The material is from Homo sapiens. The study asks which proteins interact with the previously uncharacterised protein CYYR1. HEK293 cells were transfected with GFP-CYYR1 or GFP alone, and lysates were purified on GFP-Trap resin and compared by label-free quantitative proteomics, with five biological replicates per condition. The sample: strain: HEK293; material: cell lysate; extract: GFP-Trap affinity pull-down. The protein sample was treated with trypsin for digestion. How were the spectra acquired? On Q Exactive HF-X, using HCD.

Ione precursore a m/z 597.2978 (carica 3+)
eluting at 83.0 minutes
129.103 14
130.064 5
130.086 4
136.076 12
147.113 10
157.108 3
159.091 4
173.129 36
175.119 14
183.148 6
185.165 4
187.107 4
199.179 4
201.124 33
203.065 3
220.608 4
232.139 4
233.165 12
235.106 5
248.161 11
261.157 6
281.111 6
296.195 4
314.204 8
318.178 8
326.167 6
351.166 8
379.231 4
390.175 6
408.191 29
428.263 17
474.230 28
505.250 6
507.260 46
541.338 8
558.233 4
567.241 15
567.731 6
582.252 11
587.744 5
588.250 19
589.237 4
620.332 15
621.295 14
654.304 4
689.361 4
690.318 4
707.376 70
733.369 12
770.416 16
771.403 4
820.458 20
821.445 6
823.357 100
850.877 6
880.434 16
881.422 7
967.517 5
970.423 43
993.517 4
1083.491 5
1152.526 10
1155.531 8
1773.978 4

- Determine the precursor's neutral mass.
  It is 1788.872 Da, since (m/z − 1.00728) × 3 gives that value.

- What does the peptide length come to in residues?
  16 residues long.

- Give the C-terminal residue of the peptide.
  Lysine, symbol K.

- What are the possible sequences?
  RTTDFSDFLSIVGCTK (prob. 0.99)

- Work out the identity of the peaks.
  147.113 -> y1 +K, 248.161 -> y2 +T, 351.166 -> y3 +C, 408.191 -> y4 +G, 507.260 -> y5 +V, 620.332 -> y6 +I, 707.376 -> y7 +S, 820.458 -> y8 +L, 967.517 -> y9 +F, 474.230 -> b4, 621.295 -> b5 +F, 823.357 -> b7 +SD, 970.423 -> b8 +F, 1083.491 -> b9 +L, 129.103 -> y1-H2O, 130.086 -> y1-NH3, 390.175 -> y4-H2O, 689.361 -> y7-H2O, 690.318 -> b6-H2O, 1152.526 -> b10-H2O, 173.129 -> internal LS-CO, 201.124 -> internal LS, 203.065 -> internal SD, 233.165 -> internal FL-CO, 235.106 -> internal FS, 261.157 -> internal FL

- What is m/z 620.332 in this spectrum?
  Identity of m/z 620.332: y6 - the last 6 residues (IVGCTK), charge 1+.

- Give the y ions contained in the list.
  y1, y2, y3, y4, y5, y6, y7, y8 and y9.

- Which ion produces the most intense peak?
  mz=823.357; ion=b7; description=the first 7 residues (RTTDFSD), charge 1+